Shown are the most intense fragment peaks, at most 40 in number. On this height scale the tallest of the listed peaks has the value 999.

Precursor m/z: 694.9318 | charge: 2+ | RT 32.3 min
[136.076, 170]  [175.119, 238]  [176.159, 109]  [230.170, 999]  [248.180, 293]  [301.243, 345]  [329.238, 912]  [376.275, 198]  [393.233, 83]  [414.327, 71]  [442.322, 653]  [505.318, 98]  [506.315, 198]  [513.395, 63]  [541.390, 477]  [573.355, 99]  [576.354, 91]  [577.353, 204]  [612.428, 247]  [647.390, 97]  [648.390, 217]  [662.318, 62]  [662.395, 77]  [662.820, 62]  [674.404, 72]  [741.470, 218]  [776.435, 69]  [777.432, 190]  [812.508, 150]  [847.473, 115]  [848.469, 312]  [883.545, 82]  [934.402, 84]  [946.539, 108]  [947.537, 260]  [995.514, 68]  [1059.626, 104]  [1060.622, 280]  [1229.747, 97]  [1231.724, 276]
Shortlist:
* [TMT6plex]-VIIGP[Oxidation]SGSGK[TMT6plex]: 60%
Identified fragments: 230.17 (intact tag), 301.24 (a1), 329.24 (b1), 376.28 (y1), 414.33 (a2), 442.32 (b2), 577.35 (y4), 612.43 (b4), 777.43 (y6), 812.51 (b6), 947.54 (y8), 1060.62 (y9)

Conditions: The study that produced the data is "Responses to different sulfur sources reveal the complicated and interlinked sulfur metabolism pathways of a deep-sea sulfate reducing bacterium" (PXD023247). The material is from Oceanidesulfovibrio marinus. Sample conditions: run type: fraction series; strain: CS1; material: cells. The digest was prepared with trypsin. Spectra were recorded on Q Exactive Plus using HCD fragmentation.